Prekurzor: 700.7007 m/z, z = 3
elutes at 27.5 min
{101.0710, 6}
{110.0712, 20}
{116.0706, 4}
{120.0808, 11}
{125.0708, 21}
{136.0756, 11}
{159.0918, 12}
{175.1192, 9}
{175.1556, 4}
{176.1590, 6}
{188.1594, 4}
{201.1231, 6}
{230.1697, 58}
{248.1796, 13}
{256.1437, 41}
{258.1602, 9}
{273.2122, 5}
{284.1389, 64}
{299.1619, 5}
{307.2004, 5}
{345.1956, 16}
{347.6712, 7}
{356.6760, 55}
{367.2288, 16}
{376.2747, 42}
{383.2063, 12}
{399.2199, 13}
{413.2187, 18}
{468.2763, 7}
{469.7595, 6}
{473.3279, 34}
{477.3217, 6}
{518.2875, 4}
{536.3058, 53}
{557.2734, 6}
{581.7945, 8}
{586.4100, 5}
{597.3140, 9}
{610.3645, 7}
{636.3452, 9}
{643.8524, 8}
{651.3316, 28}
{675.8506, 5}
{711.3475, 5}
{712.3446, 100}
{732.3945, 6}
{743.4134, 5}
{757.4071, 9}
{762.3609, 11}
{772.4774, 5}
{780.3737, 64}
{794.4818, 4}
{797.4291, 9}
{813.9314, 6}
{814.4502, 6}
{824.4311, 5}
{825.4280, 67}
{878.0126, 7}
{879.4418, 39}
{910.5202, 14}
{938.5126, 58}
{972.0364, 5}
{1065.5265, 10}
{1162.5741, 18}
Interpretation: (+229.16)-HTEDLLPWVEDC(+57.02)K(+229.16)
Confidence: confident
Other candidates: none
Molecular formula: C88[13C]8H148N20[15N]2O28S; Error: +1.9 ppm; Matched intensity: 75%; Backbone bonds with an ion: 12 of 12; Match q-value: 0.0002; Protein match: Microtubule actin crosslinking factor 1 (MACF1, A0A8V0Z4R2); Position in protein: 4799-4811; Protein's organism: Gallus gallus; Neutral mass: 2099.080 Da
Identified fragments: [(110.0712, "imm. H"), (159.0918, "imm. W"), (230.1697, "tag ion"), (256.1437, "internal PW-CO"), (284.1389, "internal PW"), (299.1619, "b3++"), (347.6712, "b4-H2O++"), (356.6760, "b4++"), (367.2288, "b1"), (376.2747, "y1"), (383.2063, "internal PWV"), (413.2187, "b5++"), (468.2763, "b2"), (469.7595, "b6++"), (518.2875, "b7++"), (536.3058, "y2"), (581.7945, "y7++"), (597.3140, "b3"), (651.3316, "y3"), (712.3446, "b4"), (762.3609, "y4-H2O"), (780.3737, "y4"), (797.4291, "a5"), (825.4280, "b5"), (879.4418, "y5"), (910.5202, "a6"), (938.5126, "b6"), (1065.5265, "y6"), (1162.5741, "y7")]

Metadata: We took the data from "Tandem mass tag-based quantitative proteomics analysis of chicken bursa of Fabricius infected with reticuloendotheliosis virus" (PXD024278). Sample source (organism): Gallus gallus. The sample: strain: specific-pathogen-free chicken; material: bursa of Fabricius; fraction: 5. Enzymatic digestion was performed using trypsin. Recorded with HCD fragmentation (instrument: Q Exactive Plus).